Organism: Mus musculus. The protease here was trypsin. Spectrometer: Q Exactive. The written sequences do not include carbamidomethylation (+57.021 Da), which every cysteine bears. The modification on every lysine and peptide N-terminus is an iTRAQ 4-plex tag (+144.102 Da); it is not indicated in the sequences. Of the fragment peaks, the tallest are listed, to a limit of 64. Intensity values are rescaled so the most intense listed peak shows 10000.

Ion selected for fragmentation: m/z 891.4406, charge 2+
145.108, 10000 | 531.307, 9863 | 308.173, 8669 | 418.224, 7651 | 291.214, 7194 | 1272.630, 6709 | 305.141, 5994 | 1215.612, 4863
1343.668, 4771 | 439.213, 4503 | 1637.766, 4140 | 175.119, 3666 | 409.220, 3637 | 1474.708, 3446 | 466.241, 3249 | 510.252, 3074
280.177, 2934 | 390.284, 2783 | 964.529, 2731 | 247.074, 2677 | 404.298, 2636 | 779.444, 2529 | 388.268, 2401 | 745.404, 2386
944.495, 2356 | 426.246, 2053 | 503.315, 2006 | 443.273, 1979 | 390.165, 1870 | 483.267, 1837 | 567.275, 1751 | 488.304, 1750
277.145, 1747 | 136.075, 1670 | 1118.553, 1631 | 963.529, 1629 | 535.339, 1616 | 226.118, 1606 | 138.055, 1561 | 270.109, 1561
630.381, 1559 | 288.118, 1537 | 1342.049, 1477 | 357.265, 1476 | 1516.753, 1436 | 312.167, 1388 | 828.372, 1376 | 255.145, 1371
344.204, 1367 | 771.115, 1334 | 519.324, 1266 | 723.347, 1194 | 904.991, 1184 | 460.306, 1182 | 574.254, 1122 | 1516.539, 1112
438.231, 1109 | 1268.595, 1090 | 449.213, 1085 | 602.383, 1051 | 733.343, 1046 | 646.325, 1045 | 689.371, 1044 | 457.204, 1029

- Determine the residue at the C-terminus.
  It is arginine (R).

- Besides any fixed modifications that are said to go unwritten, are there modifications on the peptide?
  None.

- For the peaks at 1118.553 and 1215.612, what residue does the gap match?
  gap=97.059; residue=proline (P); residue mass=97.053

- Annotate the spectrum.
  136.08 = imm Y, 145.11 = intact tag, 175.12 = y1, 226.12 = internal-AGP, 255.15 = y2-NH3, 280.18 = a1, 308.17 = b1, 312.17 = y3-NH3, 409.22 = y4-NH3, 426.25 = y4, 439.21 = b2, 457.20 = internal-PSSGQ, 466.24 = y5-NH3, 483.27 = y5, 510.25 = b3, 567.28 = b4, 646.33 = y6, 733.34 = b6-H2O, 944.50 = y9, 1118.55 = y11, 1215.61 = y12, 1272.63 = y13, 1343.67 = y14, 1474.71 = y15

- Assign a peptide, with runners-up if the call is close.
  {"YMAGPSSGQIYGPGPR": 0.99}